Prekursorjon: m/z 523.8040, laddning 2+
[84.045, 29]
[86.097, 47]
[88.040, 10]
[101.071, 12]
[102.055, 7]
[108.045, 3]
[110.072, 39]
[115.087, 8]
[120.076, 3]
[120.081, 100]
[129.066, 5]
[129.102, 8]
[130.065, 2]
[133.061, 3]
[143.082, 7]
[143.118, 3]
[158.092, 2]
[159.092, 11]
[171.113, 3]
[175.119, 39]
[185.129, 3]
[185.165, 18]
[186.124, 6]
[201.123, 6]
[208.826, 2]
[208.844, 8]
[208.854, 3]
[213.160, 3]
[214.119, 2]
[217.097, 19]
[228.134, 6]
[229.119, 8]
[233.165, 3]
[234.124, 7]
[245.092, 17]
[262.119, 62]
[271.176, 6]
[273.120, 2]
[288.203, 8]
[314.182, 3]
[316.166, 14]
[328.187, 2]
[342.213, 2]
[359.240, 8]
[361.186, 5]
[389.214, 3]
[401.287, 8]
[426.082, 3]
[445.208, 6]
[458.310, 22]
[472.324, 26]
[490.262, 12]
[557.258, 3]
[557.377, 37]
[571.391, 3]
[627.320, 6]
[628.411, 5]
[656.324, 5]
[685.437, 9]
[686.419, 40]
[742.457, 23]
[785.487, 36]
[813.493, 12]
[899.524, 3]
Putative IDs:
- FNVEVVAIR (near certain, 99%)
Modifications: none
Molecular formula: C48H79N13O13
Share of listed intensity explained: 62%
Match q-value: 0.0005
Residues whose order the peaks leave open: none
What each peak is:
120.081: imm. F
262.119: b2
86.097: imm. L/I
686.419: y6
175.119: y1
557.377: y5
785.487: y7
84.045: imm. E-H2O
458.310: y4
245.092: b2-NH3
359.240: y3
288.203: y2
229.119: int VE
234.124: a2
102.055: imm. E
186.124: int NV-CO
271.176: y2-NH3
201.123: int VE-CO
361.186: b3
185.129: int AI
171.113: int VA
899.524: y8
143.118: int VA-CO
214.119: int NV
328.187: int VEV
342.213: y3-NH3
158.092: y1-NH3

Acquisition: Proteins were digested with trypsin. Which instrument and fragmentation? Q Exactive HF and HCD.